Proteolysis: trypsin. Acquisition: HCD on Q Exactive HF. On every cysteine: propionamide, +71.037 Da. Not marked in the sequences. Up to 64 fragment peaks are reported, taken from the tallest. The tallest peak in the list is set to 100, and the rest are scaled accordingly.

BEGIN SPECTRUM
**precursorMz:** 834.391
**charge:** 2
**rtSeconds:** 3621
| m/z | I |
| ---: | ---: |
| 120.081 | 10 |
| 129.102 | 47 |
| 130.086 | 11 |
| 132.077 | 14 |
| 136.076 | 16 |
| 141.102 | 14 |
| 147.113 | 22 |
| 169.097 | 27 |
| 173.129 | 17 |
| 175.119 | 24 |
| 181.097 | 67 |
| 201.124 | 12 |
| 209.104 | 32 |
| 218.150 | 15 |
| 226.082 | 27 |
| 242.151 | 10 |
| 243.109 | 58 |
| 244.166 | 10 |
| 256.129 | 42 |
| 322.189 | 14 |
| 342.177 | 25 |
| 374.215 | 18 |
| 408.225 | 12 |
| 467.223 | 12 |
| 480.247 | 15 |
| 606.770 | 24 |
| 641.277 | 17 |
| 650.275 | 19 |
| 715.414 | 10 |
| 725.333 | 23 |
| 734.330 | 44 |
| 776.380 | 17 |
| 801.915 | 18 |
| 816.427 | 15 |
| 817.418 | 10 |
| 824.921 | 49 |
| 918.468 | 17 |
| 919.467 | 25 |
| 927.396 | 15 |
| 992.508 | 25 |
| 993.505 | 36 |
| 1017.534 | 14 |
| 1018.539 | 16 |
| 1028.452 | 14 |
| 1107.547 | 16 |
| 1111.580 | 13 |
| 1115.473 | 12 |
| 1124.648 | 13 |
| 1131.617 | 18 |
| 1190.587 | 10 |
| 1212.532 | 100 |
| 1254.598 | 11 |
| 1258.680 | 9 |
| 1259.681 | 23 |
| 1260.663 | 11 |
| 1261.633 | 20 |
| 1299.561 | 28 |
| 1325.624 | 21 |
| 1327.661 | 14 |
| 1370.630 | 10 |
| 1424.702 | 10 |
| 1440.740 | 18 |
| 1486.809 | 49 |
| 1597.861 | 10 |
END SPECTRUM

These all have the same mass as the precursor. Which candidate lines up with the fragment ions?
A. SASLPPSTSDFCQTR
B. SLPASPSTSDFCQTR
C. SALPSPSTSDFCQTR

Which one? B, SLPASPSTSDFCQTR. The number of matched b and y ions is 7 for A, 11 for B and 9 for C.

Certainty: confident, 99%
Fragment ions:
Imm-F: 120.081
a2: 173.129
y1: 175.119
b2: 201.124
int(PAS): 256.129
y10²⁺: 606.770
y11-H2O²⁺: 641.277
y11²⁺: 650.275
y5: 725.333
y13²⁺: 734.330
y7: 927.396
y8: 1028.452
y9: 1115.473
y10: 1212.532
y11: 1299.561